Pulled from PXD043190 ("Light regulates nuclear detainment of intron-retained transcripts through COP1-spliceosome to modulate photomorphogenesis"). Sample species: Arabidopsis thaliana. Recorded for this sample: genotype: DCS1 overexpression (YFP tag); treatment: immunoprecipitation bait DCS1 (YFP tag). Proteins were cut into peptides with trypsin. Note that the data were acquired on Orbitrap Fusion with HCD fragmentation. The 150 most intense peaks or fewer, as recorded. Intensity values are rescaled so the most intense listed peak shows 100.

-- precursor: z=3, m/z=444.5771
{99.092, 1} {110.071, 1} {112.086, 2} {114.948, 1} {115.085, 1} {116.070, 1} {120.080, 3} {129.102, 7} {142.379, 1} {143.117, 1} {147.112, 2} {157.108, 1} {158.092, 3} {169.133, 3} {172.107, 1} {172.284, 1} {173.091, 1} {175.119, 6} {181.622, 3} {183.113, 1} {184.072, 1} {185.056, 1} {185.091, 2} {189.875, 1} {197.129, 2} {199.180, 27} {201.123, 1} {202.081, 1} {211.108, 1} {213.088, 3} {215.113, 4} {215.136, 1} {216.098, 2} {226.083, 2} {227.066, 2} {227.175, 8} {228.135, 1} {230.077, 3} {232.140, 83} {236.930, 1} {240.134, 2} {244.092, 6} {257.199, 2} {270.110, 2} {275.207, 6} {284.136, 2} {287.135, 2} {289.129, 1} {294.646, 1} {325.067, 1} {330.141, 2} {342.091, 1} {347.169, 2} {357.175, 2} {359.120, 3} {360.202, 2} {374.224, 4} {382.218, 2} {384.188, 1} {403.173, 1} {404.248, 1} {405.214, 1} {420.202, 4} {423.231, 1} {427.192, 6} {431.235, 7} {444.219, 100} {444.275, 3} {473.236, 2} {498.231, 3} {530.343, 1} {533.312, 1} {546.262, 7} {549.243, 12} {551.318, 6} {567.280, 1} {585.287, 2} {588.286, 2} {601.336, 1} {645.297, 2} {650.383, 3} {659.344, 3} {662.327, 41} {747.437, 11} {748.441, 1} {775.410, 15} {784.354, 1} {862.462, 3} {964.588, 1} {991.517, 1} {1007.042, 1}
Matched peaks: 120.080 (Imm-F); 129.102 (y1-H2O); 147.112 (y1); 199.180 (a2); 227.175 (b2); 257.199 (y2-H2O); 275.207 (y2); 357.175 (int LNE); 359.120 (int NED); 374.224 (y6^2); 404.248 (y3); 405.214 (int FEK); 423.231 (y7-NH3^2); 473.236 (int PVFE); 533.312 (y4-H2O); 551.318 (y4); 567.280 (b5-H2O); 585.287 (b5); 601.336 (int PVFEK); 650.383 (y5); 747.437 (y6); 748.441 (y6 iso1); 862.462 (y7); 991.517 (y8)
Peptide: LLNEDPVFEKK, 50% / ILNEDPVFEKK, 50%